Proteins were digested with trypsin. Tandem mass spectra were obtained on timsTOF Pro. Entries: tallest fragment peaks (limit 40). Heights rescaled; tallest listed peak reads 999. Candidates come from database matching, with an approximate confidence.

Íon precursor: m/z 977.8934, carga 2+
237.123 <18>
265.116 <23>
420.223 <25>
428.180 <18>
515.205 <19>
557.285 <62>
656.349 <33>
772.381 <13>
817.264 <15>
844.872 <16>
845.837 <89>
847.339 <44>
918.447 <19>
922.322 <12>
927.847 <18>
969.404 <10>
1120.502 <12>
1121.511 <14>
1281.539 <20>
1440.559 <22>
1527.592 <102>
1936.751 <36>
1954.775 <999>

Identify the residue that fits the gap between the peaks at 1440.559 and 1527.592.
The peaks are 87.033 apart, matching serine (S) with residue mass 87.032.

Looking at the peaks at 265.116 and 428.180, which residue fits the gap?
gap=163.064; residue=tyrosine (Y); residue mass=163.063

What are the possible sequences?
1. TYYSC(cam)C(cam)SDFDVHC(cam)LK (0.99)

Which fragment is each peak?
1954.775,parent+
1527.592,y(12)+
845.837,y(13)++
557.285,y(4)+
656.349,y(5)+
420.223,y(3)+
265.116,b(2)+
1440.559,y(11)+
515.205,b(4)+
918.447,y(7)+
428.180,b(3)+
237.123,a(2)+
817.264,b(6)-H2O+
1121.511,y(9)+ isotope
1120.502,y(9)+

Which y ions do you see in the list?
y3, y4, y5, y7, y9, y11, y12 and y13.

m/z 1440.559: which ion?
m/z 1440.559 represents y(11)+, namely the last 11 residues (CCSDFDVHCLK), charge 1+.